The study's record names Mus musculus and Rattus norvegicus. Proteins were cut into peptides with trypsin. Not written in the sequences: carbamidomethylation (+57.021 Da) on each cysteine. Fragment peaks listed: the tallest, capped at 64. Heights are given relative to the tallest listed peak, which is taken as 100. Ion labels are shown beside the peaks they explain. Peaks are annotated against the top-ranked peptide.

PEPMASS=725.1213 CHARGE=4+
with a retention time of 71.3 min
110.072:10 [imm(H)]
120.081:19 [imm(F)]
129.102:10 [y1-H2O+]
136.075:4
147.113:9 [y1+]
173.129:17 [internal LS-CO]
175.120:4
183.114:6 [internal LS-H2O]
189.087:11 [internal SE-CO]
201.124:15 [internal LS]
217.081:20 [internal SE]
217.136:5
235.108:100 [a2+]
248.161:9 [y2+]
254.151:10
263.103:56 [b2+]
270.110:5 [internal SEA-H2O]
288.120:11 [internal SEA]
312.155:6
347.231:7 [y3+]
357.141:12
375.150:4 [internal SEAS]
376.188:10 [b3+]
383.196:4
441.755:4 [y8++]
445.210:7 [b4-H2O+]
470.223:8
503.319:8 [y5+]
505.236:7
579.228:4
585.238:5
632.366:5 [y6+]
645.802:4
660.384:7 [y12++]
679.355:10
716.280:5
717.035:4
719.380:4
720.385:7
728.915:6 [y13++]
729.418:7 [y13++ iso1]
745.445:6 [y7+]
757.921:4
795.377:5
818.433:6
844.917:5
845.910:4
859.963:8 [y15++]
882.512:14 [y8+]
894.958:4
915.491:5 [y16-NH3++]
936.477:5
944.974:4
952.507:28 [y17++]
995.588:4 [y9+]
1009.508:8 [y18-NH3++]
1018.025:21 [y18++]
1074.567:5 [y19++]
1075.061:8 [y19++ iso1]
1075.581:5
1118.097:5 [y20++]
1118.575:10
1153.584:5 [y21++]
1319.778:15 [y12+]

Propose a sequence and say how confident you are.
DFLSEASIMGQFDHPNIIHLEGVVTK
Match probability: 99%

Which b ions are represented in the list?
b2 and b3.

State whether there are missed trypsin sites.
None.